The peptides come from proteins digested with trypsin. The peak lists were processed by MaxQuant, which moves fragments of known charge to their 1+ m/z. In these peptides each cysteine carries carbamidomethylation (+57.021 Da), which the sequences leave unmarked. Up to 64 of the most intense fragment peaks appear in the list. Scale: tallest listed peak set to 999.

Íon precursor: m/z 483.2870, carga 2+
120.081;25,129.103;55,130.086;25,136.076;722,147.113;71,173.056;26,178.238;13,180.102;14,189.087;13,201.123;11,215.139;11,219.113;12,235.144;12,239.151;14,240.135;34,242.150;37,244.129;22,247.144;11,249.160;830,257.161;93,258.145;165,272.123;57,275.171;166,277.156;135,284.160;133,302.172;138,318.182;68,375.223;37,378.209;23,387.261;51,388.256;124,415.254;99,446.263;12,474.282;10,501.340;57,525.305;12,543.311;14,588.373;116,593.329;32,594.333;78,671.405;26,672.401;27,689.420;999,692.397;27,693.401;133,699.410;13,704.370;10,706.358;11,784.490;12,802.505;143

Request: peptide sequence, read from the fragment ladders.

From precursor m/z 483.2870 and charge 2+, the neutral mass comes to 964.559 Da.

y ladder, read from the C-terminal end, beginning with water plus a proton (19.018):
y1 147.113: +128.095 = K
y2 275.171: +128.058 = Q
y3 388.256: +113.085 = L/I
y4 501.340: +113.084 = L/I
y5 588.373: +87.033 = S
y6 689.420: +101.047 = T
y7 802.505: +113.085 = L/I
Going from the last y ion to the whole peptide (MH+): 163.06 = Y

Calculated mass 964.559 Da; matched peptide YITSLIQK. Note that the steps do not separate L from I.

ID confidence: 0.99
Fragment annotation: y_1-H2O 129.10, y_1-NH3 130.09, imm. Y 136.08, y_1 147.11, int. TS 189.09, int. SL 201.12, int. IT 215.14, int. IQ 242.15, a_2 249.16, y_2-H2O 257.16, y_2-NH3 258.15, y_2 275.17, b_2 277.16, int. ITS-H2O 284.16, int. ITS 302.17, y_3 388.26, int. ITSL 415.25, prec-H2O++ 474.28, y_4 501.34, y_5 588.37, y_6-H2O 671.41, y_6-NH3 672.40, y_6 689.42, y_7-H2O 784.49, y_7 802.51